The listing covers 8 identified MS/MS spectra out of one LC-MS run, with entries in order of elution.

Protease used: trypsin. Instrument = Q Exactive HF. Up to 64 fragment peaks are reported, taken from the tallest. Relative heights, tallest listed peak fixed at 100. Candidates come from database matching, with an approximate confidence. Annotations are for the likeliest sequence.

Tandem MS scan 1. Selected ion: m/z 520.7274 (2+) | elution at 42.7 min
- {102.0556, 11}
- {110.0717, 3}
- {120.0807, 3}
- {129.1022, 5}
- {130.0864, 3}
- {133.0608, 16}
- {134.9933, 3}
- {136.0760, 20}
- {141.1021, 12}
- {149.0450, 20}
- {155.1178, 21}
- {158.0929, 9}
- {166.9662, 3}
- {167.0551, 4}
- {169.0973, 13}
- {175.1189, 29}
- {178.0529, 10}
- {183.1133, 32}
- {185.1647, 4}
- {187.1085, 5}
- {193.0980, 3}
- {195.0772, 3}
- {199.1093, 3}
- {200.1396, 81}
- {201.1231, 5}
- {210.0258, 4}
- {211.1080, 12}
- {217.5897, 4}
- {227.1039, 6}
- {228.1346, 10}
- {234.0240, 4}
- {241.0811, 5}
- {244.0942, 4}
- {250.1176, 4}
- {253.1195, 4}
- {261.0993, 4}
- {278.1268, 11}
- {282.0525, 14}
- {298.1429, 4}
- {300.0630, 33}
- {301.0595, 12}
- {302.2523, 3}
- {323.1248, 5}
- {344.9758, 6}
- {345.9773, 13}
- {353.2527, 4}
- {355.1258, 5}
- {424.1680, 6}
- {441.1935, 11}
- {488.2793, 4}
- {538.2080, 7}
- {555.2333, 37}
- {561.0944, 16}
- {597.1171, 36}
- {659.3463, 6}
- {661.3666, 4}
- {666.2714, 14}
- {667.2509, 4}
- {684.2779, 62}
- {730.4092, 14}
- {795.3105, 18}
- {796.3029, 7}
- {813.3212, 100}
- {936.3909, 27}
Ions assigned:
ion	m/z
imm(E)	102.0556
imm(Y)	136.0760
y1-NH3	158.0929
y1	175.1189
a2	200.1396
b2-NH3	211.1080
b2	228.1346
int(EN)	244.0942
y2-NH3	261.0993
y2	278.1268
y3-NH3	424.1680
y3	441.1935
y4-NH3	538.2080
y4	555.2333
y5-H2O	666.2714
y5-NH3	667.2509
y5	684.2779
y6-H2O	795.3105
y6	813.3212
Sequence: NLEENYCR, probability 90%

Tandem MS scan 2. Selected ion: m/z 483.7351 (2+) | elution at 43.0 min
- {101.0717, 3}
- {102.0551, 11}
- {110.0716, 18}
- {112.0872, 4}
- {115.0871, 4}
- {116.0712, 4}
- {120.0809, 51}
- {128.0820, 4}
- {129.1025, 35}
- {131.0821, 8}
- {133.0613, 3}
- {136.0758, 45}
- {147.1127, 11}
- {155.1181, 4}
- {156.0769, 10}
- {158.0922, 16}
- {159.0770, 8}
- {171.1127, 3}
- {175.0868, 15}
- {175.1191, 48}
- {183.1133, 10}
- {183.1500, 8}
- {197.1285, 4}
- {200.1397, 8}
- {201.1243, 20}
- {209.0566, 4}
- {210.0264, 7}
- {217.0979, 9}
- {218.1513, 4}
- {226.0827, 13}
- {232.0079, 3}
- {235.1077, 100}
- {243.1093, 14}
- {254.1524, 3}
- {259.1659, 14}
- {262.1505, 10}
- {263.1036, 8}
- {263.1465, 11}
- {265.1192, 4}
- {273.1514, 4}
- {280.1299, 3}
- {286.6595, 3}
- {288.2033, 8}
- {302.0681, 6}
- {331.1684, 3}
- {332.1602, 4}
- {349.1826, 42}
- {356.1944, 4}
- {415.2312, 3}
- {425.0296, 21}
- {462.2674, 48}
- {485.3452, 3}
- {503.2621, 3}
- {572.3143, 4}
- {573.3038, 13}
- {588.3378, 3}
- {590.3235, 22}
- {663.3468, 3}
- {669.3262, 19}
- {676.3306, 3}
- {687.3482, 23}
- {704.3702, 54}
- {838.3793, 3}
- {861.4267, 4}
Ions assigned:
ion	m/z
imm(Q)	101.0717
imm(R-NH3)	112.0872
imm(F)	120.0809
y1-NH3	158.0922
y1	175.1191
int(LS-H2O)	183.1133
int(LS)	201.1243
a2	235.1077
int(NQ)	243.1093
y2	262.1505
b2	263.1036
y5-H2O++	286.6595
y3-H2O	331.1684
y3-NH3	332.1602
y3	349.1826
int(NQL)	356.1944
y4	462.2674
int(FNQL)	503.2621
y5-H2O	572.3143
y5-NH3	573.3038
y5	590.3235
y6-NH3	687.3482
y6	704.3702
Sequence: DFNQLSSR, probability 99%
PTMs: none

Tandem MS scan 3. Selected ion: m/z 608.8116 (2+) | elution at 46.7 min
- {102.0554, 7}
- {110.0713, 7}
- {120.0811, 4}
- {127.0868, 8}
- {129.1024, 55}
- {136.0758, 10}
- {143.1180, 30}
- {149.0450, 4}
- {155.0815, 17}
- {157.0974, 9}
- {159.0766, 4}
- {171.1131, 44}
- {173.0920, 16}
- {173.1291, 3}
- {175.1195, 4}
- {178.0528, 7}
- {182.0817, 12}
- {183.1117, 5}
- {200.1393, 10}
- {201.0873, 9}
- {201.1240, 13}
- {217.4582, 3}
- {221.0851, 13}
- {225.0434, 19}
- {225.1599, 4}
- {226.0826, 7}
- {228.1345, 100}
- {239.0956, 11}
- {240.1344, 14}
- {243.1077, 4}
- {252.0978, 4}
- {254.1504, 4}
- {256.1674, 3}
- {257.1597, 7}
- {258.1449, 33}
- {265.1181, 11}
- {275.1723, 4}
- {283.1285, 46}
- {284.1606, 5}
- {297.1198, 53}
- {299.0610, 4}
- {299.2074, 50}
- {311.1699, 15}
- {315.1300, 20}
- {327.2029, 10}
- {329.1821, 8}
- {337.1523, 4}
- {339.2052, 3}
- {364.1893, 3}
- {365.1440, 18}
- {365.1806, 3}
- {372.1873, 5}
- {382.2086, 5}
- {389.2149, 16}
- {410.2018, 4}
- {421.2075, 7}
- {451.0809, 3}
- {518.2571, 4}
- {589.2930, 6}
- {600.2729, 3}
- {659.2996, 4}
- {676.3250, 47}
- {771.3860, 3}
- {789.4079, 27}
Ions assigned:
ion	m/z
a1	102.0554
y1-H2O	129.1024
a2	173.0920
b2	201.0873
y2-H2O	257.1597
y2-NH3	258.1449
y2	275.1723
b3-H2O	297.1198
b3	315.1300
y3-NH3	372.1873
y3	389.2149
b4-H2O	410.2018
y4	518.2571
y5	589.2930
y6-NH3	659.2996
y6	676.3250
y7	789.4079
Sequence: EANLLSAENQK, probability 99%
PTMs: none

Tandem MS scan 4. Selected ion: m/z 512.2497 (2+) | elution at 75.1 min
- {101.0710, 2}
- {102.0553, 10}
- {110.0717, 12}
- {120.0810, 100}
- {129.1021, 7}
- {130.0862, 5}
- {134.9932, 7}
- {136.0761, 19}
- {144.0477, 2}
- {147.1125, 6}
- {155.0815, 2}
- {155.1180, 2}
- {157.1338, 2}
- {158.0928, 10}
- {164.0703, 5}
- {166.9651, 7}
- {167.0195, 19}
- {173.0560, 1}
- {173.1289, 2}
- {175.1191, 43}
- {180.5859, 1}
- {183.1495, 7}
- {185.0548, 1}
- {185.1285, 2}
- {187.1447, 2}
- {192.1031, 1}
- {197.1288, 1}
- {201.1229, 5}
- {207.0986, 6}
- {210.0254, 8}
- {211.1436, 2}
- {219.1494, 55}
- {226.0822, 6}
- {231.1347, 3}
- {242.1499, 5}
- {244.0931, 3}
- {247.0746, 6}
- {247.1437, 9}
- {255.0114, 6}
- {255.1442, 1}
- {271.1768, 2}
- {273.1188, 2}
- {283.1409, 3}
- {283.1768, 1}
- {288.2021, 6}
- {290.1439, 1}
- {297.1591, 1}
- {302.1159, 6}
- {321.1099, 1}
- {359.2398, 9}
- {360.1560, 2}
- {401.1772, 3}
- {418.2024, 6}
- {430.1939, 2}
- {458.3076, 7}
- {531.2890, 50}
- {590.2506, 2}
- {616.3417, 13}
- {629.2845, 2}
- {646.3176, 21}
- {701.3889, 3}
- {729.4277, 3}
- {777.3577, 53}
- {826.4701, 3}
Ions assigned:
ion	m/z
imm(Q)	101.0710
imm(F)	120.0810
y1-NH3	158.0928
y1	175.1191
a2	219.1494
int(IQ)	242.1499
int(QD)	244.0931
int(MD)	247.0746
b2	247.1437
y2-NH3	273.1188
y2	290.1439
int(MDI)	360.1560
y3-NH3	401.1772
y3	418.2024
y4	531.2890
y5-NH3	629.2845
y5	646.3176
y6	777.3577
Sequence: FVMDIQDR, probability 95%
PTMs: none

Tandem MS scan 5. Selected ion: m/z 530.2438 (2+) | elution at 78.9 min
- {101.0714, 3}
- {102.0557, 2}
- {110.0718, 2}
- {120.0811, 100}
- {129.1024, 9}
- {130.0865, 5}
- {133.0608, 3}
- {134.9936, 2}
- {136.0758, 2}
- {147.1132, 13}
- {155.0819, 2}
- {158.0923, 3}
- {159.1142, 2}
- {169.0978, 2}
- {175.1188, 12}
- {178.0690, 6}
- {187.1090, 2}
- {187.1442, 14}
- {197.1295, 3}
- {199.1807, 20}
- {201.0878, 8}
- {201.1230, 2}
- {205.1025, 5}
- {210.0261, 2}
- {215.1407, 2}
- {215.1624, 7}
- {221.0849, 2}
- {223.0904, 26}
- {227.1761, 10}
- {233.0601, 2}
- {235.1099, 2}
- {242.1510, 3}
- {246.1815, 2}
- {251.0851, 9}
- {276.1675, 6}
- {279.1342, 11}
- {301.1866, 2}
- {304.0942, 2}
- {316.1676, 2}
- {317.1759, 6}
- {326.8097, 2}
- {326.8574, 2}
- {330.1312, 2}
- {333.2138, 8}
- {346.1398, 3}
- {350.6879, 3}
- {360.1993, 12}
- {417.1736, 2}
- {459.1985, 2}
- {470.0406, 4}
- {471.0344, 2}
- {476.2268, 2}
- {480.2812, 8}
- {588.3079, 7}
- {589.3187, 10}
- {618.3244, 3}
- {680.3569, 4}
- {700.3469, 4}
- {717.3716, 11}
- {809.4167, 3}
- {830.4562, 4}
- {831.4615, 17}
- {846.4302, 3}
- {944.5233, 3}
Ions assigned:
ion	m/z
imm(E)	102.0557
imm(F)	120.0811
y1-H2O	129.1024
y1-NH3	130.0865
y1	147.1132
int(SV-CO)	159.1142
int(SV-H2O)	169.0978
int(SV)	187.1090
int(EA)	201.0878
a2	223.0904
int(CE)	233.0601
int(FS)	235.1099
y2	246.1815
b2	251.0851
int(CEA)	304.0942
int(EAE)	330.1312
y3	333.2138
y4	480.2812
y6	680.3569
Sequence: FCEAEFSVK, probability 90%

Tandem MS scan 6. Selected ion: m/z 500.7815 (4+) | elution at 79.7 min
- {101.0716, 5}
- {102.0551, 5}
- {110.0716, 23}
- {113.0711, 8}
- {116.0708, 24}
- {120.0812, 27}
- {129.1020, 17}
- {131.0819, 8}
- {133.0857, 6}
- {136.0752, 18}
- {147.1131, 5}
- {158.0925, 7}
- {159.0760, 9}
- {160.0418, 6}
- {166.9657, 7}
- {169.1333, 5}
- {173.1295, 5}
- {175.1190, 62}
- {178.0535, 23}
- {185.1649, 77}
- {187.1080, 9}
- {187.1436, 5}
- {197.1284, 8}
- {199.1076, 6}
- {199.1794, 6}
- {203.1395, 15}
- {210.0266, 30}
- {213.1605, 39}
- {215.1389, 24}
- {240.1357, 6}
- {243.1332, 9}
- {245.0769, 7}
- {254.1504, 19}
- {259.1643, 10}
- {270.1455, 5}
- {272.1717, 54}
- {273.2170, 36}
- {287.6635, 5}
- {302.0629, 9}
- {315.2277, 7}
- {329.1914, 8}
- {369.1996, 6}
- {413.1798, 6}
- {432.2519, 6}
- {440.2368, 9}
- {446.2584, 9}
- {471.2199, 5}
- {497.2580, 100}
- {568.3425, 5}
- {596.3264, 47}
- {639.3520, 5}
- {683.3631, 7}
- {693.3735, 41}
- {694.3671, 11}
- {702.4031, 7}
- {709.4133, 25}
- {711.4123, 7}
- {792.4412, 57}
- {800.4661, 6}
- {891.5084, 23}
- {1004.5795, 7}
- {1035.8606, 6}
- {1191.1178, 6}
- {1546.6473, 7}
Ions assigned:
ion	m/z
imm(Q)	101.0716
imm(E)	102.0551
imm(H)	110.0716
a2	131.0819
y1-NH3	158.0925
b2	159.0760
y1	175.1190
b3-H2O	254.1504
y3	369.1996
y4	440.2368
y5	497.2580
y6	596.3264
int(PVQRPD)	693.3735
y13++	702.4031
y7	709.4133
Sequence: GTLEPVQRPDVVLVGAGHR, probability 99%
PTMs: none

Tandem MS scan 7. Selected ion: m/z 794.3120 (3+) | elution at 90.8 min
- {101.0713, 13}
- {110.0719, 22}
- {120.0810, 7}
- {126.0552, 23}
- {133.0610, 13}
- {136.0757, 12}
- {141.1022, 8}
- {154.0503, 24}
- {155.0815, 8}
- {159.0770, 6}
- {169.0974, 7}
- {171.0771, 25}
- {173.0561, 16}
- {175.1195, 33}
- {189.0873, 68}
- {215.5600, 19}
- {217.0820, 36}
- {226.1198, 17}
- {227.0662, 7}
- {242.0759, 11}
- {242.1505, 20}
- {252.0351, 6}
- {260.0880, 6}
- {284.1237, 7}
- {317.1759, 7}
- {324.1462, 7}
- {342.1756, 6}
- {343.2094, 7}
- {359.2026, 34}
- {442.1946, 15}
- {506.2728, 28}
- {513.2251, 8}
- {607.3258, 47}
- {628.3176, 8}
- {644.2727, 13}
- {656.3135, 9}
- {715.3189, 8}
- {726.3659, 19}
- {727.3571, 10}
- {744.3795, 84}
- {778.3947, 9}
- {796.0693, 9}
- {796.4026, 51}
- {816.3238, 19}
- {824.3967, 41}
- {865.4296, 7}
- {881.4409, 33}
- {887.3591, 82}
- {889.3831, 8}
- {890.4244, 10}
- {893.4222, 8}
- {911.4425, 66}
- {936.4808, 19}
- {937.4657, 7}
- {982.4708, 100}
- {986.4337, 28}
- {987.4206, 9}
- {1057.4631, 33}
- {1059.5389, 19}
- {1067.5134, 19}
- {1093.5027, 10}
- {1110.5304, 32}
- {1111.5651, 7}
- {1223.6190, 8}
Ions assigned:
ion	m/z
imm(H)	110.0719
imm(F)	120.0810
y1	175.1195
a2	189.0873
b2	217.0820
int(DGS-H2O)	242.0759
int(DGS)	260.0880
y3-NH3	342.1756
y3	359.2026
y4	506.2728
y5	607.3258
y10-H2O++	656.3135
y6-H2O	726.3659
y6-NH3	727.3571
y6	744.3795
y7	881.4409
y15-NH3++	887.3591
y8	1067.5134
Sequence: SEDGSDCGDADFDWHHTFPSR, probability 90%

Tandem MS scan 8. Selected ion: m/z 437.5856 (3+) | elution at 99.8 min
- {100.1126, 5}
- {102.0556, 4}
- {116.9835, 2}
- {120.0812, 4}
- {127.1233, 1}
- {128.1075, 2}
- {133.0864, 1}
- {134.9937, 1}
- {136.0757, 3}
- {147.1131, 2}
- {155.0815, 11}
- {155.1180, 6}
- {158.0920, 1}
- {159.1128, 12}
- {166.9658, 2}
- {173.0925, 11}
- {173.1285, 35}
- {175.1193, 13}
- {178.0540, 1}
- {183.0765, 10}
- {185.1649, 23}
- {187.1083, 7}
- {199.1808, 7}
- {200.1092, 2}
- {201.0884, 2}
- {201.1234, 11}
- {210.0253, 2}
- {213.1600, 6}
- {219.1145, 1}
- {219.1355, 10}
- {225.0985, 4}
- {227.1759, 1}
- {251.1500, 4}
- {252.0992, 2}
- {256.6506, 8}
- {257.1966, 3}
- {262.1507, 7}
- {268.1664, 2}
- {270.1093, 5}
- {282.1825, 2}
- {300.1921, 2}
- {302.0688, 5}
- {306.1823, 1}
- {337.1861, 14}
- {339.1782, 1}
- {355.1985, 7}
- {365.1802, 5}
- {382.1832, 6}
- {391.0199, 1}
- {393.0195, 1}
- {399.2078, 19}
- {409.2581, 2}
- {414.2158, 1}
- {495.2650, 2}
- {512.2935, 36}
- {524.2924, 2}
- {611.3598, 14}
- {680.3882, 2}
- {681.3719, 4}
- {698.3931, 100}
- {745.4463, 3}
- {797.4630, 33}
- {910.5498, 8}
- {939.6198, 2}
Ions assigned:
ion	m/z
a1	102.0556
y1-NH3	158.0920
int(VS-CO)	159.1128
a2	173.0925
int(SI-CO)	173.1285
y1	175.1193
b2-H2O	183.0765
int(IV-CO)	185.1649
int(VS)	187.1083
int(II-CO)	199.1808
y3++	200.1092
b2	201.0884
int(SI)	201.1234
int(IV)	213.1600
int(HS)	225.0985
int(II)	227.1759
int(LH)	251.1500
y4++	256.6506
y2	262.1507
b3-H2O	270.1093
int(IVS-H2O)	282.1825
int(IVS)	300.1921
y5++	306.1823
y3-NH3	382.1832
y3	399.2078
y4-NH3	495.2650
y4	512.2935
y5	611.3598
y6-H2O	680.3882
y6-NH3	681.3719
y6	698.3931
y7	797.4630
y8	910.5498
Sequence: EASIIVSVLHSR, probability 99%
PTMs: none